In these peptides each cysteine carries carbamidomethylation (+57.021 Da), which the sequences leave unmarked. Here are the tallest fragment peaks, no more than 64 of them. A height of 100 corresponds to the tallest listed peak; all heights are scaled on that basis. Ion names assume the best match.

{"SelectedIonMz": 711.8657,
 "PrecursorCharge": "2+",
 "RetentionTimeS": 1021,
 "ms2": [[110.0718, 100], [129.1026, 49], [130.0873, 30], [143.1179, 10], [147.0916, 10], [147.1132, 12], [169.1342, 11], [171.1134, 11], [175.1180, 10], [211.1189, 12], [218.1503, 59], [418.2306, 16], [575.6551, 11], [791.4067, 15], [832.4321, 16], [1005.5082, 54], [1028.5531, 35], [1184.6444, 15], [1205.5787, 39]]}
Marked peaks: 129.10 y1-H2O; 130.09 y1-NH3; 143.12 internal AV-CO; 147.11 y1; 171.11 internal AV; 211.12 b2-NH3; 218.15 y2; 418.23 y4; 791.41 b7; 1005.51 b9; 1205.58 b11
Putative peptide: ARYTEAVVDAEAK
Conf.: fairly confident, 90%
Modified residues: none
Elemental formula: C61H99N17O22
Monoisotopic mass: 1421.7151 Da
Mass error: +1.3 ppm
Bond coverage: 4 of 12
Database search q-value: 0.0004

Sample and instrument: The sample derives from Microbacterium sp. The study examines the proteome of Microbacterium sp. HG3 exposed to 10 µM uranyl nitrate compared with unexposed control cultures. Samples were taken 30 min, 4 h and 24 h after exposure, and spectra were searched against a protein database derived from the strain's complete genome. Conditions of this sample: strain: HG3. The proteins underwent trypsin digestion. The instrument was Q Exactive HF.